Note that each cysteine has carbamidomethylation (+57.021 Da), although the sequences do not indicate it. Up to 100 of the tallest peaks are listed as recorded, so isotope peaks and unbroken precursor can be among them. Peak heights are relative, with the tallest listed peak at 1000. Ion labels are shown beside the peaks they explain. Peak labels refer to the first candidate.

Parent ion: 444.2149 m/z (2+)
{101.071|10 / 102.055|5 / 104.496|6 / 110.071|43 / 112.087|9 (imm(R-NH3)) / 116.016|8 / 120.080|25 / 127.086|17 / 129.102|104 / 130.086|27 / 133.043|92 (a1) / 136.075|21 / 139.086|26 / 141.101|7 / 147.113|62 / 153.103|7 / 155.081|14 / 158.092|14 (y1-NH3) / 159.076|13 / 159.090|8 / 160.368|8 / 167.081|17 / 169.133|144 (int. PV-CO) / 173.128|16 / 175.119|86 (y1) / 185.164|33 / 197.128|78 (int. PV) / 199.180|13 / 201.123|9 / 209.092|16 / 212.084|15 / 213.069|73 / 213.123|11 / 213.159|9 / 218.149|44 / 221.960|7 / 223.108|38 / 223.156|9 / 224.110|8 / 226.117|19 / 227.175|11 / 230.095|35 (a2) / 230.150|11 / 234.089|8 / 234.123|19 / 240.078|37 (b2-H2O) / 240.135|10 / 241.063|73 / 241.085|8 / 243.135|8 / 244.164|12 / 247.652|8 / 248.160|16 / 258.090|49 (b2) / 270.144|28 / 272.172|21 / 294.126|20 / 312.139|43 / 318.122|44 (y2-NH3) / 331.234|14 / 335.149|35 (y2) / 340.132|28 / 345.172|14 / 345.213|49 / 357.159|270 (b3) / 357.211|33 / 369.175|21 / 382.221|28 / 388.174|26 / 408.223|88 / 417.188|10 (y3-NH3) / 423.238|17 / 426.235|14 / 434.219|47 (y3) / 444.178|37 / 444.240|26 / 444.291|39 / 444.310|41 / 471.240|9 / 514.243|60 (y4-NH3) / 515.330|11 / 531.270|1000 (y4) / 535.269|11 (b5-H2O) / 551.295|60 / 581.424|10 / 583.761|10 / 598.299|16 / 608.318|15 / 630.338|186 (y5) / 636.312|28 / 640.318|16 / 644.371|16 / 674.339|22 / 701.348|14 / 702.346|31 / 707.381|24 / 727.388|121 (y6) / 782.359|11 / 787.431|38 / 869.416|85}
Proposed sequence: CPVPVCR (99%)
Measured neutral mass: 886.415 Da

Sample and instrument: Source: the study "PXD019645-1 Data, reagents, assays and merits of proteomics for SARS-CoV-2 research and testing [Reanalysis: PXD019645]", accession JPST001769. Protease used: trypsin. Data acquired on Orbitrap Fusion Lumos.